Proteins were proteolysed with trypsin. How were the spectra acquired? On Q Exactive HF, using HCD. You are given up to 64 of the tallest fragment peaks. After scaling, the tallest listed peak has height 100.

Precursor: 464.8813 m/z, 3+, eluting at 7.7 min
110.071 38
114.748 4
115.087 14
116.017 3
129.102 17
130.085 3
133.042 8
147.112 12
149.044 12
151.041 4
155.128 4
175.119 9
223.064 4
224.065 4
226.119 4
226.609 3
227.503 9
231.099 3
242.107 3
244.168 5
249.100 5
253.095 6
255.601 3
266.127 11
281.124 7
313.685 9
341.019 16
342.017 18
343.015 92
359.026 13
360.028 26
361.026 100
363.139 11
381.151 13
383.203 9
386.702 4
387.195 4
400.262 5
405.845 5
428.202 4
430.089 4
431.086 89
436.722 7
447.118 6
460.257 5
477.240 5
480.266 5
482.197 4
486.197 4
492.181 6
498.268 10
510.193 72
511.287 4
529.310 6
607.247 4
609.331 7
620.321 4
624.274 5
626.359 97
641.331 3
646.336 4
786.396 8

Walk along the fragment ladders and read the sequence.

The precursor ion at m/z 464.8813 carries charge 3+, so its neutral mass is 1391.622 Da.

Series: y; read from: C-terminus; start: water plus a proton (19.018):
y1 147.112: +128.094 = K
y2 244.168: +97.056 = P
y3 400.262: +156.094 = R
y4 529.310: +129.048 = E
y5 626.359: +97.049 = P
y6 786.396: +160.037 = C(+57.02)
Remaining mass between the last y ion and MH+: 606.23 = a gap, not read here

b series, N-terminal residue first, counted from a proton (1.007):
b2 266.127: +265.120 = a gap that fits H + Q (order open)
b3 381.151: +115.024 = D
b4 510.193: +129.042 = E
b5 607.247: +97.054 = P

Putting the steps together: [265.120]DEPC(cam)PERPK. This is not a full sequence.

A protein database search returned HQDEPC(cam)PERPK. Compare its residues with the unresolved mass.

Gap 265.120 -> HQ (265.117)
Whole peptide: calculated 1391.625 Da, measured 1391.622.

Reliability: near certain, 99%
Assignments: 147.112 -> y1 | 244.168 -> y2 | 400.262 -> y3 | 529.310 -> y4 | 626.359 -> y5 | 313.685 -> y5++ | 786.396 -> y6 | 266.127 -> b2 | 381.151 -> b3 | 510.193 -> b4 | 255.601 -> b4++ | 607.247 -> b5 | 129.102 -> y1-H2O | 130.085 -> y1-NH3 | 609.331 -> y5-NH3 | 249.100 -> b2-NH3 | 363.139 -> b3-H2O | 492.181 -> b4-H2O | 482.197 -> a4 | 383.203 -> int. PER | 110.071 -> immonium H | 133.042 -> immonium C(cam)